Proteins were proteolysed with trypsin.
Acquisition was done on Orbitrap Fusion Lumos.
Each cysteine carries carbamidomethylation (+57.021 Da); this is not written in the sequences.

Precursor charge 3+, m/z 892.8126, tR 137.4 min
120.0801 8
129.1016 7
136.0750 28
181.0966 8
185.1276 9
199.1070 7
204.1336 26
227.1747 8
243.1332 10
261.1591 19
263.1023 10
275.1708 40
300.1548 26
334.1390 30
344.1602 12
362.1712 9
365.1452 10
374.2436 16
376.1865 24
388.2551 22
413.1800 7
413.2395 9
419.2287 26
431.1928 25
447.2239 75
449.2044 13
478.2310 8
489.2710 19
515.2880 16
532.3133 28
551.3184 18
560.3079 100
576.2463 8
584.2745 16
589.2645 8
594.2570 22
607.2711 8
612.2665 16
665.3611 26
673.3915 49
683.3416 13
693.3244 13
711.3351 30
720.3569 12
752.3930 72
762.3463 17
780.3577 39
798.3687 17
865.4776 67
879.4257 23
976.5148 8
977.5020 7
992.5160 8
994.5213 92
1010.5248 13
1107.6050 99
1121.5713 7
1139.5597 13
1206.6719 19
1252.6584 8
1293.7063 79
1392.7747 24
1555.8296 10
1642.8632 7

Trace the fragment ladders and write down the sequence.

Precursor m/z 892.8126 at 3+ works out to 2675.416 Da neutral mass.

y fragments, read from the C-terminus, starting with one water and one proton (19.018):
y2 204.1336: +185.1158 = a gap that fits G + K (order open)
y3 275.1708: +71.0372 = A
y4 388.2551: +113.0843 = L/I
y5 551.3184: +163.0633 = Y
y6 665.3611: +114.0427 = N
y7 752.3930: +87.0319 = S
y8 865.4776: +113.0846 = L/I
y9 994.5213: +129.0437 = E
y10 1107.6050: +113.0837 = L/I
y11 1206.6719: +99.0669 = V
y12 1293.7063: +87.0344 = S
y13 1392.7747: +99.0684 = V
y14 1555.8296: +163.0549 = Y
y15 1642.8632: +87.0336 = S
From the end of the y ladder to the whole peptide (MH+): 1033.56 = residues not identified by this step

b-ion series, N-terminus onward, starting at 1.007 (a proton):
b2 185.1276: +184.1203 = a gap that fits A + L/I (order open)
b3 300.1548: +115.0272 = D
b4 447.2239: +147.0691 = F
b5 560.3079: +113.0840 = L/I
b6 673.3915: +113.0836 = L/I

Between the cleavages of b 673.3915 and y 1642.8632, by the precursor mass: 361.18 = residues not identified by this step

These singly charged ions give only part of the sequence: [184.1203 Da]DFLL[361.18 Da]SYVSVLELSNYLA[185.1158 Da]. Leu and Ile weigh the same, so both are written L.

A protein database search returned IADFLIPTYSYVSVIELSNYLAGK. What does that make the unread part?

184.1203: IA, 184.121 by calculation
361.18: PTY, 361.164 by calculation
185.1158: GK, 185.116 by calculation
The whole peptide comes to 2675.410 Da, against 2675.416 measured.

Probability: 0.99
Assigned peaks: 204.1336: y2; 275.1708: y3; 388.2551: y4; 551.3184: y5; 665.3611: y6; 752.3930: y7; 865.4776: y8; 994.5213: y9; 1107.6050: y10; 1206.6719: y11; 1293.7063: y12; 1392.7747: y13; 1555.8296: y14; 1642.8632: y15; 185.1276: b2; 300.1548: b3; 447.2239: b4; 560.3079: b5; 673.3915: b6; 129.1016: y1-H2O; 976.5148: y9-H2O; 977.5020: y9-NH3; 419.2287: a4; 532.3133: a5; 181.0966: internal PT-H2O; 199.1070: internal PT; 227.1747: internal LI; 243.1332: internal IE; 261.1591: internal FL; 263.1023: internal DF; 334.1390: internal ADF; 344.1602: internal PTY-H2O; 362.1712: internal PTY; 365.1452: internal SNY; 374.2436: internal FLI; 376.1865: internal DFL; 449.2044: internal PTYS; 478.2310: internal LSNY; 489.2710: internal DFLI; 612.2665: internal PTYSY; 711.3351: internal PTYSYV; 120.0801: Imm-F; 136.0750: Imm-Y